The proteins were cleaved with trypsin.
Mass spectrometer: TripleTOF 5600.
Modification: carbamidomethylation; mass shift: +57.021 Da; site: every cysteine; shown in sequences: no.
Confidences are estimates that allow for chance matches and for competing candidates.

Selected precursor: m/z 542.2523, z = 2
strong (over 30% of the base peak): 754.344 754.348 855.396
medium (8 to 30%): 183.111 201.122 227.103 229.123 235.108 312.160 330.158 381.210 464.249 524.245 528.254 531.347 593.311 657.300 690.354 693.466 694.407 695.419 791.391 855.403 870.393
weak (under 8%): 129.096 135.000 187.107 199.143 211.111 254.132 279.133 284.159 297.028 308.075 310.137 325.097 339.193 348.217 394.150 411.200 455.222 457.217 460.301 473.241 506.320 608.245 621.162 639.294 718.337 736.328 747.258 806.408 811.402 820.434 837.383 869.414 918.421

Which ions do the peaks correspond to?
381.210 [y(3)], 528.254 [y(4)], 657.300 [y(5)], 754.344 [y(6)], 855.396 [y(7)], 229.123 [b(2)], 639.294 [y(5)-18], 690.354 [y(6)-64], 736.328 [y(6)-18], 837.383 [y(7)-18], 211.111 [b(2)-18], 312.160 [b(3)-18], 201.122 [a(2)], 608.245 [PEM(ox)FS internal]

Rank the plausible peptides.
EVTPEM(ox)FSK, firm

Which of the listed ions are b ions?
b2.

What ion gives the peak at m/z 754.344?
The ion at m/z 754.344 is y(6), corresponding to the last 6 residues (PEMFSK), charge 1+.